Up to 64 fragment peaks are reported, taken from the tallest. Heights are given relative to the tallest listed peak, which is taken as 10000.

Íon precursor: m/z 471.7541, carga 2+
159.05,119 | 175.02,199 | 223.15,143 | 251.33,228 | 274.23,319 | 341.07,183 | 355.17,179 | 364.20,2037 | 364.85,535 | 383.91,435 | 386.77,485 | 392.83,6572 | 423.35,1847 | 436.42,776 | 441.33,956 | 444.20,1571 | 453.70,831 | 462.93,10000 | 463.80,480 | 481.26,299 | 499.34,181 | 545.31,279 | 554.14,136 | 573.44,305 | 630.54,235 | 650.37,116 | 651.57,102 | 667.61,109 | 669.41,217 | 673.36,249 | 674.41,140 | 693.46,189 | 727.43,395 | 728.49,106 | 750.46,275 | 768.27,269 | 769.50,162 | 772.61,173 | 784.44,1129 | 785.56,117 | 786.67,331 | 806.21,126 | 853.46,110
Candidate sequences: {"ASGPGEGLVR": "firm, 99%"}
Precursor mass error: +0.6 ppm
Intensity explained: 74%
Backbone bonds with an ion: 8 of 9
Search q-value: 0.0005
From protein: Kinesin-like protein KIF24 (KIF24, Q5T7B8)
Organism: Homo sapiens
Neutral mass: 941.494 Da
Order taken from the database: G7-L8
Annotation: 274.23 y2, 364.20 y7(2+), 383.91 y8-H2O(2+), 392.83 y8(2+), 436.42 y9(2+), 444.20 y4, 462.93 p-H2O(2+), 481.26 b6-H2O, 573.44 y5, 630.54 y6, 669.41 b8, 727.43 y7, 728.49 y7 isotope, 750.46 b9-H2O, 768.27 b9, 784.44 y8, 785.56 y8 isotope

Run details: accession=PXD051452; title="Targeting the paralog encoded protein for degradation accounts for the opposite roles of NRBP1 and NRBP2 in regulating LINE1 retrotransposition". The material is from Homo sapiens. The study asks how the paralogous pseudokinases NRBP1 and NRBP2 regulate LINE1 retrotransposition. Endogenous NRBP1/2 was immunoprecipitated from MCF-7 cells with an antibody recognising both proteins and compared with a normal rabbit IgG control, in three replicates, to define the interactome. Sample details: strain: MCF-7; material: cells; extract: immunoprecipitate, in-gel trypsin digest. Protease used: trypsin. Fragment tolerance: 0.5 m/z.